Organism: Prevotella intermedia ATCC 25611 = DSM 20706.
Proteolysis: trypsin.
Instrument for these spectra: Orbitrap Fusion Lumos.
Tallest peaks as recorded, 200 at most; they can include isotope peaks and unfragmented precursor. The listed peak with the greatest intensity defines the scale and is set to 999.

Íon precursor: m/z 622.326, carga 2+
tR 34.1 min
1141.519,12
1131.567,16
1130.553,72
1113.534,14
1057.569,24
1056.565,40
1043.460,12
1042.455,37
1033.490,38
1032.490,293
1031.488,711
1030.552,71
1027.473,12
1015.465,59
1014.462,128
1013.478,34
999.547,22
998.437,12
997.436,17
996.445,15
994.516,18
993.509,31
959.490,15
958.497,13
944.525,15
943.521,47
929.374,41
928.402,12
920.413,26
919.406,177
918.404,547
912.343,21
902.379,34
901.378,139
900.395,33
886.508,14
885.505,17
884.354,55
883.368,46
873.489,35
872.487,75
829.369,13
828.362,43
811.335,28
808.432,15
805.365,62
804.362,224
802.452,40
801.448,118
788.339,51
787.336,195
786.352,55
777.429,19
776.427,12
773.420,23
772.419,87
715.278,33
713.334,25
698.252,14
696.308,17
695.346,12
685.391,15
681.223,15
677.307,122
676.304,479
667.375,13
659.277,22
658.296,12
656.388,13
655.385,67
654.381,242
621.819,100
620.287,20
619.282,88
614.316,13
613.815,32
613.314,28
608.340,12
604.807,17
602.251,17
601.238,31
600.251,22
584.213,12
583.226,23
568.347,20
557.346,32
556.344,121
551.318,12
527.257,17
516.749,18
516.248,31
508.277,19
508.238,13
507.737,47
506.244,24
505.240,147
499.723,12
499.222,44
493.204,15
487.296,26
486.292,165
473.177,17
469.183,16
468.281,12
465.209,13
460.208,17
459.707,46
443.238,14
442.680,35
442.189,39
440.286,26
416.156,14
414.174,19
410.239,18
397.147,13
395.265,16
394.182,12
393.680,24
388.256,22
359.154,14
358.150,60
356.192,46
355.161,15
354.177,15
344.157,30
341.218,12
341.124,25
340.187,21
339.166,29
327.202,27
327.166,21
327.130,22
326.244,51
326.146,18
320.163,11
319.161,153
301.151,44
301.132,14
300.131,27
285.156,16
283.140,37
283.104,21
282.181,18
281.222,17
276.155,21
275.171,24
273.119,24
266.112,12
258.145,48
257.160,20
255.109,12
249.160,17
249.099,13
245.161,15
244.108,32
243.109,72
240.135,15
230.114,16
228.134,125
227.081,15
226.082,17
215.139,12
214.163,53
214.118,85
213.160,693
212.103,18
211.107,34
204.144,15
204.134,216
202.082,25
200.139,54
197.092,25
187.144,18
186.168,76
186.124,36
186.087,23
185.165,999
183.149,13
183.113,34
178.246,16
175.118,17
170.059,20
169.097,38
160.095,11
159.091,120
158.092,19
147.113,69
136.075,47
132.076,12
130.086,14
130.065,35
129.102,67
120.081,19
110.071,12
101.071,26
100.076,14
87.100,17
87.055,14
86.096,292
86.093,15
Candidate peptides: {"LVLNQGNWDGK": "99%"}
Mods: none | Share of listed intensity explained: 67% | Backbone bonds with an ion: 10 of 10 | Residues the ladder does not order: none
What each peak is: 86.096 L/I immonium, 87.055 N immonium, 87.100 L/I immonium 13C, 101.071 Q immonium, 129.102 y1-18, 130.086 y1-17, 147.113 y1, 158.092 int. QG-28, 159.091 W immonium, 160.095 W immonium 13C, 185.165 a2, 186.087 int. QG, 186.124 y2-18, 186.168 a2 13C, 200.139 int. LN-28, 204.134 y2, 213.160 b2, 214.163 b2 13C, 228.134 int. LN, 243.109 int. NQ, 300.131 int. NQG, 301.132 int. NW, 301.151 y3-18, 319.161 y3, 320.163 y3 13C, 326.244 b3, 327.202 int. VLN, 356.192 int. LNQ, 393.680 y7-18(2+), 394.182 y7-18(2+) 13C, 414.174 int. NQGN, 416.156 int. NWD, 440.286 b4, 459.707 y8(2+), 460.208 y8(2+) 13C, 473.177 int. GNWD, 505.240 y4, 506.244 y4 13C, 507.737 y9-17(2+), 508.238 y9-17(2+) 13C, 516.248 y9(2+), 516.749 y9(2+) 13C, 551.318 b5-17, 568.347 b5, 602.251 y5-17, 608.340 b6-17, 613.314 p-18(2+), 613.815 p-17(2+), 614.316 p-17(2+) 13C, 619.282 y5, 620.287 y5 13C, 658.296 y6-18, 659.277 y6-17, 676.304 y6, 677.307 y6 13C, 786.352 y7-18, 787.336 y7-17, 788.339 y7-17 13C, 804.362 y7, 805.365 y7 13C, 900.395 y8-18, 901.378 y8-17, 902.379 y8-17 13C, 918.404 y8, 919.406 y8 13C, 920.413 y8 13C2, 1013.478 y9-18, 1014.462 y9-17, 1015.465 y9-17 13C, 1031.488 y9, 1032.490 y9 13C, 1033.490 y9 13C2, 1113.534 y10-17, 1130.553 y10
Likely interfering peptide: WGNLSEPAIQK, charge 2, m/z 621.83; its peaks: 244.108 b2, 275.171 y2, 358.150 b3, 388.256 y3, 556.344 y5, 685.391 y6, 772.419 y7, 885.505 y8, 999.547 y9, 1056.565 y10